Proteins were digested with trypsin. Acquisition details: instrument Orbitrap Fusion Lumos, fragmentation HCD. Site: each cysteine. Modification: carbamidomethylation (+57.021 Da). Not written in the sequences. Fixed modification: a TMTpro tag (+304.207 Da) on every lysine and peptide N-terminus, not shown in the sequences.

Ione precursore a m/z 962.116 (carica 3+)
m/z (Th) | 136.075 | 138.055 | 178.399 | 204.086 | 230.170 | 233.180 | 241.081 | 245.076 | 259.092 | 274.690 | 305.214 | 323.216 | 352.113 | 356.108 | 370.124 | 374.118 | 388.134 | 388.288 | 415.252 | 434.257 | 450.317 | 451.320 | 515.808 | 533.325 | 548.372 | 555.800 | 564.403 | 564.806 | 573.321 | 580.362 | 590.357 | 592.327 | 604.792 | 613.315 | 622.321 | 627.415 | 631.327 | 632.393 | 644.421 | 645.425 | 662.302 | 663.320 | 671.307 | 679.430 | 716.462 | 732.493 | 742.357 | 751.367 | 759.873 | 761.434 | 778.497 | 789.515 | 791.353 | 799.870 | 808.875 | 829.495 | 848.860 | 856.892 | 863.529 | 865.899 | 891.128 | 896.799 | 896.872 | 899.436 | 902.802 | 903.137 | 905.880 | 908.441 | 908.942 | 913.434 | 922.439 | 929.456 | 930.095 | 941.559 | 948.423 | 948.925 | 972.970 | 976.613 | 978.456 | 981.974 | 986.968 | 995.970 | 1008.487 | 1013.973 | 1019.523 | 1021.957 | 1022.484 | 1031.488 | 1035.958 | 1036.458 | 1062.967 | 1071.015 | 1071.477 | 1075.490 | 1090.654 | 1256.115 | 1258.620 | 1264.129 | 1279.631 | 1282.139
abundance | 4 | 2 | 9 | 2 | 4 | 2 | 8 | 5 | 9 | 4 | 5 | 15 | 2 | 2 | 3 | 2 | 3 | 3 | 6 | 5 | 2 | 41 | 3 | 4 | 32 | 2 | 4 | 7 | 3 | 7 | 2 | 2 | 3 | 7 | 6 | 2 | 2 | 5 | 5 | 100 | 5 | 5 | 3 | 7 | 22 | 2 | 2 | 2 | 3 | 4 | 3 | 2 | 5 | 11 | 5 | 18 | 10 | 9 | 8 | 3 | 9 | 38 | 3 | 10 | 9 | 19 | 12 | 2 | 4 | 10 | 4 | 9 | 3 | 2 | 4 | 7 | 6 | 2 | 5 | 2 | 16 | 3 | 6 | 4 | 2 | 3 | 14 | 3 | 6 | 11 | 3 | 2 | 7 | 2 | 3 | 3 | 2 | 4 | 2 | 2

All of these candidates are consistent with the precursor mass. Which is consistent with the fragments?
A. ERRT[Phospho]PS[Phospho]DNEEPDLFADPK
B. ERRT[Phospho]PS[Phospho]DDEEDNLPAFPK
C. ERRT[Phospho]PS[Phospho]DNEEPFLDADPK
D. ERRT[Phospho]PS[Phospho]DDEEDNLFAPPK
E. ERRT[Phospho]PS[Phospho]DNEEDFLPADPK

D. Matching the b and y ions to the spectrum gives 5 for A, 8 for B, 5 for C, 11 for D and 5 for E.

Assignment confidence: 99%
Peak identities: y3 645.425, y1 451.320, y2 548.372, y4 716.462, b4-H3PO4 829.495, y3++ 323.216, b12-H3PO4++ 905.880, b14-H3PO4++ M+1 1036.458, b11-H3PO4++ 848.860, internal EE 259.092, prec-H3PO4+++ 929.456, y5 863.529, internal EE-H2O 241.081, b15-H3PO4++ 1071.477, b14-H3PO4++ 1035.958, b4-H3PO4++ 415.252, b1 434.257, b8-H3PO4++ 662.302, internal DE 245.076, b10-H3PO4++ 791.353, intact tag 305.214, y2++ 274.690, b7-H3PO4++ 604.792, y7 1090.654, internal DEE 374.118, y3-H2O 627.415, y6 976.613, internal DEE-H2O 356.108, b2 590.357